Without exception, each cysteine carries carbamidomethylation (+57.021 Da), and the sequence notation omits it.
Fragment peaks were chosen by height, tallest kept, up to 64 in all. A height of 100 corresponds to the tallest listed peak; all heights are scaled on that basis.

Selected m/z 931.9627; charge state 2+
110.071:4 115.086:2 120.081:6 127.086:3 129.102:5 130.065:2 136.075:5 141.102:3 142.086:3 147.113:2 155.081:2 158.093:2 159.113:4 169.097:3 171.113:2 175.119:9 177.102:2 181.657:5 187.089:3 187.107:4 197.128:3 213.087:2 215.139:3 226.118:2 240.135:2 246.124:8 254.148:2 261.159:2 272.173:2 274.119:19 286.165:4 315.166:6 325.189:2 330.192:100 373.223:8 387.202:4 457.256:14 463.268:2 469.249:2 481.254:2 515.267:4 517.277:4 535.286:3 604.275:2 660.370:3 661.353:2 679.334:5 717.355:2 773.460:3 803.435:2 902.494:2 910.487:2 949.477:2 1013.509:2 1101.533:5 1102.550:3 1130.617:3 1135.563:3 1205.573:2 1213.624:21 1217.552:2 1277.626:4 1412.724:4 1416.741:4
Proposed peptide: SWIAQPM(ox)MELSTVPTR
Certainty: 0.70
Other possibilities: SWIAQPMM(ox)ELSTVPTR, probability 0.30
Taxon: Mycobacterium tuberculosis | Precursor neutral mass: 1861.911 Da
Identified fragments, taking the likeliest candidate:
175.119: y1
373.223: y3
660.370: y6
773.460: y7
902.494: y8
517.277: y9^2
1277.626: y11
274.119: b2
387.202: b3
158.093: y1-NH3
1213.624: y11-CH4SO
1412.724: y13-CH4SO
246.124: a2

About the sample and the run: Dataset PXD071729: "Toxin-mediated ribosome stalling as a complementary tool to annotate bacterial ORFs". Organism of origin: Mycobacterium tuberculosis H37Rv. The protease used was trypsin. Instrument = Orbitrap Eclipse.